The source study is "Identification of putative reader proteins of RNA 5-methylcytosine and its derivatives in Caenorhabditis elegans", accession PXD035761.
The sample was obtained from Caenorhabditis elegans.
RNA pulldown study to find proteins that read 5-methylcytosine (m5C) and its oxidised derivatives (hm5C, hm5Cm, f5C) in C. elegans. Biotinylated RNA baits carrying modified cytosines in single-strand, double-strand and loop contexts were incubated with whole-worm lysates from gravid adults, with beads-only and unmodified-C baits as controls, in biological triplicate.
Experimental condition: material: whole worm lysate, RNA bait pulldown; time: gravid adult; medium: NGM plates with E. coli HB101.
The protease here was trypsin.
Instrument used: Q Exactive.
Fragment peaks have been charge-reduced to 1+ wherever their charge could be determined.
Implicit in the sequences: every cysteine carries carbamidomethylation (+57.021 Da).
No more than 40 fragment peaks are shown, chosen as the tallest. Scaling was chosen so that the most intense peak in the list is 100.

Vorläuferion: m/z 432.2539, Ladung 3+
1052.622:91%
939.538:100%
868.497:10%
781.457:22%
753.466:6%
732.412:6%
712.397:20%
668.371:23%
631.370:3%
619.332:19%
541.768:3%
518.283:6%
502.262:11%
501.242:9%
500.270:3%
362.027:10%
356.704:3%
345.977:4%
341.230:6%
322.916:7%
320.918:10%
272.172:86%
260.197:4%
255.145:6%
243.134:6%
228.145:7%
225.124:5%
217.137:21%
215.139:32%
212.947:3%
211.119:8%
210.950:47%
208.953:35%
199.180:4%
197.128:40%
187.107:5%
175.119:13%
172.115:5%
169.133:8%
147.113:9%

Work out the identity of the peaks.
y1: 175.119
y2: 272.172
y4: 502.262
y6: 712.397
y6++: 356.704
y7: 868.497
y8: 939.538
y9: 1052.622
b2: 243.134
y2-NH3: 255.145
b2-H2O: 225.124
a2: 215.139
internal-AR: 228.145
internal-IAR: 341.230

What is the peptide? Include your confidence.
EIIARPITEPR (very high)

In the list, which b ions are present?
b2.

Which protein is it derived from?
Nuclear anchorage protein 1 (anc-1, Q9N4M4), residues 1196 to 1206.